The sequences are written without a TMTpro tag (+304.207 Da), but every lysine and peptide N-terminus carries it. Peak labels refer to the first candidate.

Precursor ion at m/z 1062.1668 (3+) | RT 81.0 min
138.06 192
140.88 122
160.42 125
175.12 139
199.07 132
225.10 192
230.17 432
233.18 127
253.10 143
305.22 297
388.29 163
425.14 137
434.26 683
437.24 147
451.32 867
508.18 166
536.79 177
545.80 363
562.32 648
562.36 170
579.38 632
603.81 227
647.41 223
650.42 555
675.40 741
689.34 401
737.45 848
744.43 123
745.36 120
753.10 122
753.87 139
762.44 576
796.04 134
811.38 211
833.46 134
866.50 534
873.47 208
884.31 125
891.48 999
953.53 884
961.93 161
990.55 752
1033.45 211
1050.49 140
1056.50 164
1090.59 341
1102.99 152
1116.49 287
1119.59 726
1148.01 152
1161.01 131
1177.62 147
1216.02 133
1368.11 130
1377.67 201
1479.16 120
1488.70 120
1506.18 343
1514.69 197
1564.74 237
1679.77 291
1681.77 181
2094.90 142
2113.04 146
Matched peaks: 451.32: y1 +K; 579.38: y2 +Q; 650.42: y3 +A; 737.45: y4 +S; 866.50: y5 +E; 953.53: y6 +S; 1090.59: y7 +H; 545.80: y7(2+); 1377.67: y10 +GDD; 689.34: y10(2+); 1033.45: y17(2+); 434.26: b1 +E; 562.32: b2 +Q; 675.40: b3 +L; 762.44: b4 +S; 891.48: b5 +E; 990.55: b6 +V; 1119.59: b7 +E; 1564.74: b12; 1679.77: b13 +D; 2094.90: b17; 1116.49: b18(2+) +H; 562.36: y2-NH3; 536.79: y7-H2O(2+); 1488.70: y11-NH3; 744.43: b4-H2O; 873.47: b5-H2O; 1216.02: b20-NH3(2+); 647.41: a3; 1056.50: p-NH3(3+); 225.10: int. HS; 253.10: int. DH; 425.14: int. GDDH; 305.22: whole tag
Candidate: EQLSEVEGSGEDDQGDDHSESAQK [firm]
Elemental formula: C116[13C]14H204N32[15N]4O56
Calculated monoisotopic mass: 3183.4573 Da
Intensity explained: 74%
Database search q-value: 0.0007
Protein: Ubiquitin carboxyl-terminal hydrolase 4 (Usp4, P35123)
Location: 672-695
Precursor neutral mass: 3183.479 Da
Stretches of unproven order: G8-D12, G15-D17

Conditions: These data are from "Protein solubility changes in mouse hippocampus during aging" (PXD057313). This one is from Mus musculus. Conditions of this sample: run type: fraction series; material: hippocampus; fraction: 8. Digestion: trypsin. The fragmentation method was HCD, and the measurements were made on Orbitrap Exploris 480.